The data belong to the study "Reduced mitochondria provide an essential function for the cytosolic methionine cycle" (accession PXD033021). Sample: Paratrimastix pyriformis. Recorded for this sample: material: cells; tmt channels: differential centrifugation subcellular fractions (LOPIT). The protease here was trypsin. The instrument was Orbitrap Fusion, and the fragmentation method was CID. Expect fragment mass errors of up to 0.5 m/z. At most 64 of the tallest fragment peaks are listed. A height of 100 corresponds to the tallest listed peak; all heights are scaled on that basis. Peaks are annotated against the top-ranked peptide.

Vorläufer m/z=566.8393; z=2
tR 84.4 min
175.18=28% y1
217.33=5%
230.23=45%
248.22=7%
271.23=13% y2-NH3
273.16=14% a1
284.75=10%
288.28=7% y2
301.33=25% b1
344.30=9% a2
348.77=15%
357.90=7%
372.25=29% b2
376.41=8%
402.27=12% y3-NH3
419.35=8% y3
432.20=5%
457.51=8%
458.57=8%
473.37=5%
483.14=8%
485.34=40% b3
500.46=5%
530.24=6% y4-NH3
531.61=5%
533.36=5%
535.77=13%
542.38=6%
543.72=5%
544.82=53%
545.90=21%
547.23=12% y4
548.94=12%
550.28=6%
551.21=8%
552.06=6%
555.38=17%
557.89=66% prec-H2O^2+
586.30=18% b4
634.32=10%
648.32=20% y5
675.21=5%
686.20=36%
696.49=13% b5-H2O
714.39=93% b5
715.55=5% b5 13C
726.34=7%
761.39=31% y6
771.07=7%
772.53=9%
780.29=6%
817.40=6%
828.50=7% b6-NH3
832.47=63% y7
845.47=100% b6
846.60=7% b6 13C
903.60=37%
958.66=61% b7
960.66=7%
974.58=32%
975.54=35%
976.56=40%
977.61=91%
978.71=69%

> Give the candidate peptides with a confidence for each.
[+229.1629]-AALTQMIR (firm, 99%)

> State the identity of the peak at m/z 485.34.
The peak at m/z 485.34 is b3: the first 3 residues (AAL), charge 1+.

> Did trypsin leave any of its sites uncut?
None.